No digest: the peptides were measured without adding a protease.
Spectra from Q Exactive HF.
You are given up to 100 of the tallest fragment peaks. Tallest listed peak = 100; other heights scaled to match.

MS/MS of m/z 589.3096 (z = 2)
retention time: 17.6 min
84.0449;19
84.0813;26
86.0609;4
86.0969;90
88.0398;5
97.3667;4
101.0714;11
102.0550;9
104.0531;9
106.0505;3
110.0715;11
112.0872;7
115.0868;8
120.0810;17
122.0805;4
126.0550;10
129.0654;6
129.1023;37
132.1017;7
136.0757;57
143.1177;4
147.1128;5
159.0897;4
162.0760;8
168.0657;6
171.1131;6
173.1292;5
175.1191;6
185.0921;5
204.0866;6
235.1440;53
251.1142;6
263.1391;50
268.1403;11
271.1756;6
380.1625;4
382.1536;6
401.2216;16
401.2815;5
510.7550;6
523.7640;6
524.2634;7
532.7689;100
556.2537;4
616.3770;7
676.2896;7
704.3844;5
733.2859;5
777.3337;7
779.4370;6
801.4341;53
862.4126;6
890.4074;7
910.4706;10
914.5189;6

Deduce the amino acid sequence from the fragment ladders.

The neutral mass of the precursor (m/z 589.3096, 2+) is 1176.605 Da.

y ladder (C-terminus first), start = water + proton (19.018):
y1 132.1017: +113.0839 = L/I
y3 401.2815: +269.1798 = a gap (could be L/I + R, in either order)
y5 616.3770: +215.0955 = a gap (could be N + T, or Q + S, in either order)
y6 779.4370: +163.0600 = Y
y7 910.4706: +131.0336 = M
Interval from the last y ion to the full peptide (MH+): 267.14 = a gap (residues unknown)

Reading from the N-terminal end, the b series starts at a proton (1.007):
b? 268.1403: +267.1330 = a gap (residues unknown)
b? 676.2896: +408.1493 = a gap (residues unknown)
b? 777.3337: +101.0441 = T
b? 890.4074: +113.0737 = L/I
Step from the final b ion to the whole peptide (MH+ - H2O): 269.19 = a gap (could be L/I + R, in either order)

Joining the ladders at b 676.2896 and y 616.3770: 114.05 = N
Joining the ladders at b 890.4074 and y 132.1017: 156.11 = R

The steps fix (267.1330 Da)MYNTLRL, where a mass stands for residues that they leave open. L is written for L/I.

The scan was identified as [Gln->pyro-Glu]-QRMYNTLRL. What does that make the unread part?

267.1330 = [Gln->pyro-Glu]-QR (calculated 267.133)
Calculated mass 1176.607 Da; observed 1176.605 Da.

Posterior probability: 99%
Identified fragments:
| m/z | ion |
|---|---|
| 132.1017 | y1 |
| 401.2815 | y3 |
| 616.3770 | y5 |
| 779.4370 | y6 |
| 910.4706 | y7 |
| 268.1403 | b2 |
| 676.2896 | b5 |
| 777.3337 | b6 |
| 890.4074 | b7 |
| 523.7640 | b8(2+) |
| 271.1756 | y2-17 |
| 251.1142 | b2-17 |
| 382.1536 | b3-17 |
| 380.1625 | b6-18(2+) |
| 84.0449 | a1 |
| 86.0969 | Imm-L/I |
| 101.0714 | Imm-Q |
| 104.0531 | Imm-M |
| 112.0872 | Imm-R-17 |
| 136.0757 | Imm-Y |
| 524.2634 | b8(2+) 13C |